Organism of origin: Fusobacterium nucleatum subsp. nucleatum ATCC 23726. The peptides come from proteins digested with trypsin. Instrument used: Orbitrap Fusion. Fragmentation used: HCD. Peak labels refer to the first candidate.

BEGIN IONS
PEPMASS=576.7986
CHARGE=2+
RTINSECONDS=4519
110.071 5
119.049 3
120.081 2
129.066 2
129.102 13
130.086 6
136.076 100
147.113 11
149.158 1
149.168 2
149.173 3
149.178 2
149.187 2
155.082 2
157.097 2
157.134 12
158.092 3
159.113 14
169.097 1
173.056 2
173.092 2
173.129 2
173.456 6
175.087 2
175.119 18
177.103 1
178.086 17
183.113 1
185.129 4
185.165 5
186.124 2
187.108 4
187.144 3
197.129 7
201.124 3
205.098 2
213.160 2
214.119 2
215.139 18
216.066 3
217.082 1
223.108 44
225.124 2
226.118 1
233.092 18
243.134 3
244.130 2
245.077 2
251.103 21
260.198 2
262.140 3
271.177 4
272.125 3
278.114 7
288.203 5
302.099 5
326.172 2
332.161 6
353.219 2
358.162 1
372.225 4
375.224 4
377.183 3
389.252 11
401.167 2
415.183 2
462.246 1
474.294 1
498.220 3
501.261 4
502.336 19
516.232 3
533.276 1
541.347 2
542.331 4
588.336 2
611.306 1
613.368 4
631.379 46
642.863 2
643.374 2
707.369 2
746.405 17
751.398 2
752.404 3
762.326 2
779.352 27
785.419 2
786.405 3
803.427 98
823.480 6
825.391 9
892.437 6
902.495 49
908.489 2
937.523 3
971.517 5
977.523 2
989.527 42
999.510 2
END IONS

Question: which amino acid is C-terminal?
Residue: arginine (R).

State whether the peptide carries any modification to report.
No, nothing to report.

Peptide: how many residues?
It contains 10 residues.

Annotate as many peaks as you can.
{"129.10": "int(VG-CO)", "136.08": "immonium Y", "157.10": "int(VG)", "158.09": "y1-NH3", "159.11": "int(SV-CO)", "169.10": "int(SV-H2O)", "173.06": "int(GD)", "175.12": "y1", "187.11": "int(SV)", "187.14": "int(LT-CO)", "197.13": "int(LT-H2O)", "215.14": "int(LT)", "217.08": "int(DE-CO)", "223.11": "a2", "225.12": "int(EL-H2O)", "226.12": "int(SVG-H2O)", "233.09": "b2-H2O", "243.13": "int(EL)", "244.13": "int(SVG)", "245.08": "int(DE)", "251.10": "b2", "271.18": "y2-NH3", "272.13": "int(VGD)", "288.20": "y2", "302.10": "int(GDE)", "332.16": "b3-H2O", "358.16": "int(DEL)", "372.23": "y3-NH3", "389.25": "y3", "401.17": "int(VGDE)", "415.18": "int(GDEL)", "502.34": "y4", "613.37": "y5-H2O", "631.38": "y5", "746.41": "y6", "785.42": "y7-H2O", "786.41": "y7-NH3", "803.43": "y7", "902.50": "y8", "971.52": "y9-H2O", "989.53": "y9"}

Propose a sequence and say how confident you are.
1) YSVGDELTLR, probability 99%